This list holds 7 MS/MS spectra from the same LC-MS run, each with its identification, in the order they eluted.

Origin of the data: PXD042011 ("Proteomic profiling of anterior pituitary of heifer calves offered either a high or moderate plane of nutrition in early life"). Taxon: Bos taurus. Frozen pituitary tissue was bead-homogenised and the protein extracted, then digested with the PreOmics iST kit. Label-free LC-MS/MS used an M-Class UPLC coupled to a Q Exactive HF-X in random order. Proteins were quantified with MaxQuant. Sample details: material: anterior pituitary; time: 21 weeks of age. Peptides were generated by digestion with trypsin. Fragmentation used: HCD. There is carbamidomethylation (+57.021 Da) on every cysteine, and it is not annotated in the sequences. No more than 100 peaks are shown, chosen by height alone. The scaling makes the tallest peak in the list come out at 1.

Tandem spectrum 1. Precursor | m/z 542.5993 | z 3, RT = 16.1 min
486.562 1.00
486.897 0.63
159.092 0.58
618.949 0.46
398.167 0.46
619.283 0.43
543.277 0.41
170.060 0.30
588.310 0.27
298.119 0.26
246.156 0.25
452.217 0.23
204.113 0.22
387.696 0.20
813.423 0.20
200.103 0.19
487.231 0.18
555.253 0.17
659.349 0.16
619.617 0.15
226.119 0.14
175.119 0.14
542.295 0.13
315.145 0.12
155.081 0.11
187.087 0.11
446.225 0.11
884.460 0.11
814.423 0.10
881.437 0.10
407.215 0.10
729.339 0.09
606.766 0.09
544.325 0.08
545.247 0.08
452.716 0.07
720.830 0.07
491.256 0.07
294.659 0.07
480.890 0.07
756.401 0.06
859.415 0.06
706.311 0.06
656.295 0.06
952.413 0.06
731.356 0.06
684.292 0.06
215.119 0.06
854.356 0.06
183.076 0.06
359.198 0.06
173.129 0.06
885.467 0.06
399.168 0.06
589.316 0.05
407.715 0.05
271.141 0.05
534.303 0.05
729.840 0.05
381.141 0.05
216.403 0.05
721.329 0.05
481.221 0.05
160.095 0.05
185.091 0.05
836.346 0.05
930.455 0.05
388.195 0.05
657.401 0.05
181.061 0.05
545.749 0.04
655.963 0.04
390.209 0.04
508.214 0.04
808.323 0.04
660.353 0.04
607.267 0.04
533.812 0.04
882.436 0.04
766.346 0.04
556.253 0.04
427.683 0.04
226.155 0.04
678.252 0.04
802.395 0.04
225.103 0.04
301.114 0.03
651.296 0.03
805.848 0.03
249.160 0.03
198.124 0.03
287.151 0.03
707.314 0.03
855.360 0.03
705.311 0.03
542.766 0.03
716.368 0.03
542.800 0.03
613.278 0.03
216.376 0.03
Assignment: NNIHCNTIAPTAGSR (90%)
Modifications: only the fixed ones; Calculated mass: 1624.7740 Da; Error: +1.3 ppm; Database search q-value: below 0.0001; Stretches of unproven order: N1-T7, A12-S14
Peak assignments: 588.310 is y6, 659.349 is y7, 175.119 is y1, 491.256 is y5, 294.659 is y6^2, 854.356 is b7, 589.316 is y6 isotope, 836.346 is b7-18, 390.209 is y4, 660.353 is y7 isotope, 427.683 is b7^2, 855.360 is b7 isotope

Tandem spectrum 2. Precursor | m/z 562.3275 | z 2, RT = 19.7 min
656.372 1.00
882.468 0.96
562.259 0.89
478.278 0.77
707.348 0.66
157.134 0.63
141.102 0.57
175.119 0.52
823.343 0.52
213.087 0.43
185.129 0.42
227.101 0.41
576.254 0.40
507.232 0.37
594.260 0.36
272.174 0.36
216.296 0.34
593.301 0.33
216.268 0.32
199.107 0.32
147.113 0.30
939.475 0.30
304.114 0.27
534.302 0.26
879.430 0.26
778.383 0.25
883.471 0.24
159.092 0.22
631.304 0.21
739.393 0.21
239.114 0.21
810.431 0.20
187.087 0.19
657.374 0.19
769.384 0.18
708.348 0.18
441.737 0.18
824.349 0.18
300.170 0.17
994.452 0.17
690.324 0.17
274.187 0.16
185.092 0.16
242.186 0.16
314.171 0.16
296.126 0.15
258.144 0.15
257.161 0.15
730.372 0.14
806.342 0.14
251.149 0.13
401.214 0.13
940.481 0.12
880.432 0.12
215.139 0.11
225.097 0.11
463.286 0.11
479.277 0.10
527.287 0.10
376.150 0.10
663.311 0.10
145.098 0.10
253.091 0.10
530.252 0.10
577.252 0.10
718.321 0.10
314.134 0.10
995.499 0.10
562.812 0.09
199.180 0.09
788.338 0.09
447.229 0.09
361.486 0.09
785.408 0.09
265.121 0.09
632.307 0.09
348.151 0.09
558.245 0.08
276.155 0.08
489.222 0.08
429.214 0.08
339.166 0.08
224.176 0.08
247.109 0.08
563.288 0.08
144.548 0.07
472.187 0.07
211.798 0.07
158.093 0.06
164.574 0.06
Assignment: KLPEPSPVTR (90%)
Modifications: none; Calculated mass: 1122.6397 Da; Error: +0.7 ppm; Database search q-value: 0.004; Stretches of unproven order: K1-L2, P5-T9
Peak assignments: 656.372 is y6, 882.468 is y8, 175.119 is y1, 883.471 is y8 isotope, 657.374 is y6 isotope, 441.737 is y8^2, 242.186 is b2, 785.408 is y7, 224.176 is b2-18, 158.093 is y1-17
Likely interfering peptide: HTGPNSPDTANDGFVR, 3+, precursor 562.26. Ions: 239.114 is b2, 274.187 is y2, 478.278 is y4, 507.232 is b5, 593.301 is y5, 594.260 is b6, 707.348 is y6, 778.383 is y7, 806.342 is b8, 879.430 is y8, 994.452 is y9

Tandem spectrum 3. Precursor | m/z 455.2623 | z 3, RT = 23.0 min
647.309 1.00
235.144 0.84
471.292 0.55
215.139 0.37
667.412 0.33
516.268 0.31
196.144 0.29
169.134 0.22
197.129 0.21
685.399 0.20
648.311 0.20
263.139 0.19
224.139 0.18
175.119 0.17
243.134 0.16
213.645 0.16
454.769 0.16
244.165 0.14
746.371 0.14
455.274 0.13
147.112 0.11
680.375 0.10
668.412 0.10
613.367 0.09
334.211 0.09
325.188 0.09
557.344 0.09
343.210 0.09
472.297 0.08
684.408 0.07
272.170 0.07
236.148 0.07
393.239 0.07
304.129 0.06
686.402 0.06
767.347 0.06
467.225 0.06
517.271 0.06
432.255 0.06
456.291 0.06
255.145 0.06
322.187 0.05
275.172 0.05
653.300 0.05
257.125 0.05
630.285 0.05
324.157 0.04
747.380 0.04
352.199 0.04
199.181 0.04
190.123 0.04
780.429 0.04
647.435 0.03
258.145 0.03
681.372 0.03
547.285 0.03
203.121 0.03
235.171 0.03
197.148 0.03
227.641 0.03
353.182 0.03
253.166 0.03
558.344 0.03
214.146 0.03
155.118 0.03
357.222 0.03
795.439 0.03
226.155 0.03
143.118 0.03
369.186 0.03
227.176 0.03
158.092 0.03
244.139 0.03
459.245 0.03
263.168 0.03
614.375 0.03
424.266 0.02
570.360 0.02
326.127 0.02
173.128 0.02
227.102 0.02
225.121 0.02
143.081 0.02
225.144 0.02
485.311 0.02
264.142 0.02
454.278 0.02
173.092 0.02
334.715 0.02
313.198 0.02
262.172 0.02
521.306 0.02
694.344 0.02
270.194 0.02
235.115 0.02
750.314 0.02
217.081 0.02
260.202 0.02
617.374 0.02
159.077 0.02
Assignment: IRSPPEAGAQLPK (90%)
Modifications: none; Calculated mass: 1362.7619 Da; Error: +2.3 ppm; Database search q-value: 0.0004; Stretches of unproven order: I1-R2, P5-E6, G8-A9, Q10-L11
Peak assignments: 244.165 is y2, 147.112 is y1, 680.375 is b6, 613.367 is y6, 684.408 is y7, 227.641 is b4^2, 253.166 is b2-17, 357.222 is b3, 795.439 is y8-18, 226.155 is y2-18, 614.375 is y6 isotope, 485.311 is y4, 270.194 is b2

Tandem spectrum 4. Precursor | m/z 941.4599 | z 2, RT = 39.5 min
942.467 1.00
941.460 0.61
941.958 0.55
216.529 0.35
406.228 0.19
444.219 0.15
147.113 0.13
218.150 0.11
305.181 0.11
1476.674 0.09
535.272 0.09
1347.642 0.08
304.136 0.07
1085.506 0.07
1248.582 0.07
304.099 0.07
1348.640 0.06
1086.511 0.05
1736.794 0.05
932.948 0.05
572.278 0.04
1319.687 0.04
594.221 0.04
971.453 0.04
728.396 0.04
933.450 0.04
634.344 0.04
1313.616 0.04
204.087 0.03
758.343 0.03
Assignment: TRADQWNVNYVETSAK (99%)
Modifications: none; Calculated mass: 1880.9017 Da; Error: +1.9 ppm; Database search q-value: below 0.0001; Stretches of unproven order: T1-D4, W6-N9
Peak assignments: 942.467 is p^2 2nd isotope, 941.460 is p^2, 941.958 is p^2 isotope, 406.228 is y4, 444.219 is b4, 147.113 is y1, 218.150 is y2, 305.181 is y3, 1476.674 is b12, 535.272 is y5, 1347.642 is b11, 1085.506 is b9, 1248.582 is b10, 1348.640 is b11 isotope, 1086.511 is b9 isotope, 932.948 is p-17^2, 572.278 is b5, 933.450 is p-17^2 isotope, 634.344 is y6

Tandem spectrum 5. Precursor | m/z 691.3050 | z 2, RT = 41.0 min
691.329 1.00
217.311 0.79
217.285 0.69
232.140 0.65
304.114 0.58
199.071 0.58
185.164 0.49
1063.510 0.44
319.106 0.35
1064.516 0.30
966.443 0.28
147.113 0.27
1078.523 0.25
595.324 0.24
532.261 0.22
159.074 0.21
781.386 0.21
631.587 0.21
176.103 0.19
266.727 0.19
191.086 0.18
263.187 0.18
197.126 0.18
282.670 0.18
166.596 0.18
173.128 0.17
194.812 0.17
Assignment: TGCPPCNPGFFK (90%)
Modifications: only the fixed ones; Calculated mass: 1380.5955 Da; Error: -0.0 ppm; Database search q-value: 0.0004; Stretches of unproven order: T1-G2, P5-N7, P8-F11
Peak assignments: 1063.510 is y9, 319.106 is b3, 1064.516 is y9 isotope, 966.443 is y8, 147.113 is y1, 595.324 is y5, 532.261 is y9^2, 159.074 is b2

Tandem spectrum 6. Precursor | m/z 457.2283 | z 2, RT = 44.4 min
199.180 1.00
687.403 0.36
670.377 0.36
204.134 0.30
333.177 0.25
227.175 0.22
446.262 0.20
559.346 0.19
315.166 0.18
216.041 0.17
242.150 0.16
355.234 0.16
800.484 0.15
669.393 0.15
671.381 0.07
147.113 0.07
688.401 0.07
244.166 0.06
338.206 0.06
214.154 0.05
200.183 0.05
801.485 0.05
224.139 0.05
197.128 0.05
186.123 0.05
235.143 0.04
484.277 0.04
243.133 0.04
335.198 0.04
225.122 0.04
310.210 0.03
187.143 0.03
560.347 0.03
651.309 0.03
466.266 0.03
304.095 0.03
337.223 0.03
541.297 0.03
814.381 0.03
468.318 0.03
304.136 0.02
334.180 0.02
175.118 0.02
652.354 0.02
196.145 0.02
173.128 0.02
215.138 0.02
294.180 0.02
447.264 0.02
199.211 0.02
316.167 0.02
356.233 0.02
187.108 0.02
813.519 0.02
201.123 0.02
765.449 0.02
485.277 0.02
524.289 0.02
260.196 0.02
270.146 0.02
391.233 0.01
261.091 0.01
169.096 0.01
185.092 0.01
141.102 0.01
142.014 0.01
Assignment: VYMEFPK (90%)
Modifications: none; Calculated mass: 912.4415 Da; Error: +0.6 ppm; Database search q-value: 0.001; Stretches of unproven order: Y2-E4
Peak assignments: 147.113 is y1, 244.166 is y2, 235.143 is a2, 814.381 is y6, 391.233 is y3
Likely interfering peptide: IIQLIEGK, 2+, precursor 457.29. Ions: 204.134 is y2, 227.175 is b2, 333.177 is y3, 355.234 is b3, 446.262 is y4, 468.318 is b4, 559.346 is y5, 687.403 is y6, 800.484 is y7

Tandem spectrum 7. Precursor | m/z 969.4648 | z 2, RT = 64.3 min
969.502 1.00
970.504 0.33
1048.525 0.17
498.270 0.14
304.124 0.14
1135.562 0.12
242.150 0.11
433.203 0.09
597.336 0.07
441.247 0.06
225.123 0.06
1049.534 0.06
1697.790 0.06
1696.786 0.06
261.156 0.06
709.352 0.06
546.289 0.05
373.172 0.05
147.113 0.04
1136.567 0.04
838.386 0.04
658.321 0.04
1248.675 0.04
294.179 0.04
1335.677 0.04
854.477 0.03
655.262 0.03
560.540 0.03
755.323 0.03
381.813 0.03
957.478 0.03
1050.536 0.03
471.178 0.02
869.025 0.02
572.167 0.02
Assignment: IQSNCSLSPIEYLGDNK (99%)
Modifications: only the fixed ones; Calculated mass: 1936.9200 Da; Error: -2.6 ppm; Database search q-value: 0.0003; Stretches of unproven order: I1-Q2, S3-C5, S6-L7, P9-I10, G14-D15
Peak assignments: 1048.525 is y9, 1135.562 is y10, 242.150 is b2, 433.203 is y4, 225.123 is b2-17, 1049.534 is y9 isotope, 1697.790 is y15 isotope, 1696.786 is y15, 261.156 is y2, 709.352 is y6, 546.289 is y5, 147.113 is y1, 1136.567 is y10 isotope, 838.386 is y7, 1335.677 is y12, 1050.536 is y9 2nd isotope